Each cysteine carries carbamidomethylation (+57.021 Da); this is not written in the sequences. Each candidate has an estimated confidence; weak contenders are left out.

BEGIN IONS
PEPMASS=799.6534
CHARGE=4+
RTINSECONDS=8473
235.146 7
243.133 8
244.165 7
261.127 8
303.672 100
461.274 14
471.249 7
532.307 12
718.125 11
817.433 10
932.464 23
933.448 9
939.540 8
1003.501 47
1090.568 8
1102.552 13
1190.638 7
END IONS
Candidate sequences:
1) ITELLDIEYPIFQGGM[Oxidation]AWVADGDLAGAVSK (tentative)
Precursor neutral mass: 3194.584 Da
Ion assignments:
- y5, 461.274
- y6 +A, 532.307
- y9 +GDL, 817.433
- y10 +D, 932.464
- y11 +A, 1003.501
- y12 +V, 1102.552
- b9, 1090.568
- int(EL), 243.133

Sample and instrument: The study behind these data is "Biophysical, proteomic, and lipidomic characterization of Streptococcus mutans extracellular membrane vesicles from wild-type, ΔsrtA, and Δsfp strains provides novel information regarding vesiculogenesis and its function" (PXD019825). This one is from Streptococcus mutans serotype C. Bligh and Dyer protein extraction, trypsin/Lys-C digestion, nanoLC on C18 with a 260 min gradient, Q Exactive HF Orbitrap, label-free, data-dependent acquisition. Sample conditions: material: cytoplasmic membrane; medium: Terleckyj defined medium; genotype: wild type. The protease here was trypsin. Tandem mass spectra were obtained on Q Exactive HF.